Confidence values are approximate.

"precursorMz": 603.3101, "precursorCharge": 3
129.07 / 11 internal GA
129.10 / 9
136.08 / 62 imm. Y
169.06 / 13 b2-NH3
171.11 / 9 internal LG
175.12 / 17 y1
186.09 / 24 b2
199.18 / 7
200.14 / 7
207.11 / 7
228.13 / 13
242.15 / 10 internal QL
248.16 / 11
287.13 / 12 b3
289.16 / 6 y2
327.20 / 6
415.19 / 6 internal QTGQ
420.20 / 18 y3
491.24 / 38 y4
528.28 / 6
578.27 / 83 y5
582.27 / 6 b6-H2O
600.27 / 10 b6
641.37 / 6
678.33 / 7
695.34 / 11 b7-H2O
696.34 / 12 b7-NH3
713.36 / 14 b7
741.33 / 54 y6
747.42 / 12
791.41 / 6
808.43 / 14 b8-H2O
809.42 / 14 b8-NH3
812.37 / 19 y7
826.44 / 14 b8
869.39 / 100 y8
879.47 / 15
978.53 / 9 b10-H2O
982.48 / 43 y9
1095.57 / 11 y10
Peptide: GQTGQQLLLGAYSAMNR, very strong, 99%
Error: +2.1 ppm; Matched intensity: 85%; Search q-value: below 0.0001; Neutral mass: 1806.908 Da

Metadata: The sample analysed here came from Maribacter sp. MAR_2009_72. Sample conditions: strain: MAR_2009_72 (DSM 29384); material: cells; medium: HaHa_100V with 0.3 g/L casamino acids; treatment: galactose; dose: 2 g/L; time: harvest at OD600 0.25. The enzyme used for digestion was trypsin. The fragmentation method was HCD, and the measurements were made on Q Exactive HF.